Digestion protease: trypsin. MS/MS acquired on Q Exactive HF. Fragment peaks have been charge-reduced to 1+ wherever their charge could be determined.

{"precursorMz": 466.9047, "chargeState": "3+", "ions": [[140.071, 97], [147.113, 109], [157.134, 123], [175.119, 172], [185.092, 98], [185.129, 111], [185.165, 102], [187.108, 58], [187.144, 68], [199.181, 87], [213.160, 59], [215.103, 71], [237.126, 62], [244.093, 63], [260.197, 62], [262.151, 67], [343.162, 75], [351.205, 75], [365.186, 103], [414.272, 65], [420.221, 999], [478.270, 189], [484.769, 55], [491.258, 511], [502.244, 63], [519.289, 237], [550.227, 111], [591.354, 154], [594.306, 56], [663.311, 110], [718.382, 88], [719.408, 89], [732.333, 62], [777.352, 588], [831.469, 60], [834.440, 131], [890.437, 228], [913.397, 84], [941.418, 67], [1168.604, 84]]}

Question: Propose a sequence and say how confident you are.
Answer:
- ETAEHLNLAGTSR (confident, 99%)

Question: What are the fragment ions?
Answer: 175.119 -> y1 +R | 262.151 -> y2 +S | 420.221 -> y4 +GT | 491.258 -> y5 +A | 718.382 -> y7 +NL | 831.469 -> y8 +L | 484.769 -> y9++ +H | 1168.604 -> y11 +AE | 237.126 -> y5-H2O++ | 550.227 -> b5-H2O | 663.311 -> b6-H2O | 777.352 -> b7-H2O | 890.437 -> b8-H2O | 157.134 -> int LA-CO | 185.129 -> int LA

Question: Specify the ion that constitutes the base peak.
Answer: The signal at m/z 420.221 is annotated y4: the last 4 residues (GTSR), charge 1+.

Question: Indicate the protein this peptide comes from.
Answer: Liprin-beta-1 (Ppfibp1, Q8C8U0), residues 510 to 522.

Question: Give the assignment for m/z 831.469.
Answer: The signal at m/z 831.469 is annotated y8: the last 8 residues (LNLAGTSR), charge 1+.